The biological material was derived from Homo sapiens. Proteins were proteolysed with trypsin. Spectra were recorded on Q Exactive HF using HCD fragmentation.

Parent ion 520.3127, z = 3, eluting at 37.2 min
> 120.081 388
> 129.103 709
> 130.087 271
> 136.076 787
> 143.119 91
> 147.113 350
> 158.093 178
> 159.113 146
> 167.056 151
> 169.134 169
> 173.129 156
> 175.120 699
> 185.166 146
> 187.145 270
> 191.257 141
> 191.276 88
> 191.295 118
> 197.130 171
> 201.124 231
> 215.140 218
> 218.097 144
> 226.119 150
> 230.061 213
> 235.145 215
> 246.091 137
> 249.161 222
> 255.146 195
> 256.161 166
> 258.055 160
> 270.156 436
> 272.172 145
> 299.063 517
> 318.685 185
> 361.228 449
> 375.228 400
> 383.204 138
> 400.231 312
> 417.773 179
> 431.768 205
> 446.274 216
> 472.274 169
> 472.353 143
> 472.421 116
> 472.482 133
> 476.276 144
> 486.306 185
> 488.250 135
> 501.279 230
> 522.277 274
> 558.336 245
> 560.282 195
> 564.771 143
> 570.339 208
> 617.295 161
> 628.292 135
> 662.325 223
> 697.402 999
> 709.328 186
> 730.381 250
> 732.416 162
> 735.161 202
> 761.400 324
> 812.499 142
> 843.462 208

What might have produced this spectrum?
RRPEPIIPVTQPR
Estimated confidence: 0.99
Alternatives: -

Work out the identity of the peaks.
158.093 -> y1-17, 175.120 -> y1, 255.146 -> y2-17, 270.156 -> b4^2, 272.172 -> y2, 318.685 -> b5^2, 375.228 -> b6^2, 383.204 -> y3-17, 400.231 -> y3, 431.768 -> b7^2, 501.279 -> y4, 522.277 -> b4-17, 697.402 -> y6, 732.416 -> b6-17

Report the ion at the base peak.
It is y6 at m/z 697.402: the last 6 residues (PVTQPR), charge 1+.